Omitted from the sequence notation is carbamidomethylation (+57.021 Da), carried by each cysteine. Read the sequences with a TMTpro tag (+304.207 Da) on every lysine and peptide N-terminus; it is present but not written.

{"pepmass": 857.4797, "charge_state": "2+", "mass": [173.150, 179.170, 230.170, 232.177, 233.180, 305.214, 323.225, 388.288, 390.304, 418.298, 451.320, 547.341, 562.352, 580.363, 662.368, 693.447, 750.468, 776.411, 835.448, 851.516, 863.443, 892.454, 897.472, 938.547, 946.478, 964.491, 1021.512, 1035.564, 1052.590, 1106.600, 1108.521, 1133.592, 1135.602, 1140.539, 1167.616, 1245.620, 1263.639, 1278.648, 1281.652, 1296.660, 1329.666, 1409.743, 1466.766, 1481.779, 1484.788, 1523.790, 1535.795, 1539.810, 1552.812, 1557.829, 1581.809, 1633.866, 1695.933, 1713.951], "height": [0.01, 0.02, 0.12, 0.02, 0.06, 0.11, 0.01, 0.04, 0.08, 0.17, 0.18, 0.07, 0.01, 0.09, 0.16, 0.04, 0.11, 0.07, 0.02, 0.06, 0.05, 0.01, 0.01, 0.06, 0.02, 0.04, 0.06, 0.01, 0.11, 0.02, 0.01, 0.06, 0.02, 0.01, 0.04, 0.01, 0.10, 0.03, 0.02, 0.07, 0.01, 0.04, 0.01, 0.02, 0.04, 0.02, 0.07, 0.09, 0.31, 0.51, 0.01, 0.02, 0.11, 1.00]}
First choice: IEDNSTGLEK
Estimated probability: 0.99
Modified residues: only the fixed ones
Calculated monoisotopic mass: 1712.9442 Da
Backbone bonds with an ion: 9 of 9
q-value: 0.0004
Protein's organism: Python bivittatus
Precursor neutral mass: 1712.945 Da
Residues the ladder does not order: none
Peak identities:
305.21	tag ion
390.30	a1
418.30	b1
451.32	y1
547.34	b2
562.35	y2-H2O
580.36	y2
662.37	b3
693.45	y3
750.47	y4
776.41	b4
835.45	a5
851.52	y5
863.44	b5
938.55	y6
946.48	b6-H2O
964.49	b6
1021.51	b7
1035.56	y7-NH3
1052.59	y7
1167.62	y8
1245.62	b9-H2O
1263.64	b9
1278.65	y9-H2O
1296.66	y9
1713.95	p

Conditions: The analysed material came from Python bivittatus. Experimental condition: material: heart ventricle tissue; mixed: pooled feeding timepoints (TMT multiplex). Digestion was done with trypsin. Source instrument: Q Exactive HF-X. Processing: isotope clusters collapsed and converted to charge 1; other peaks left as measured.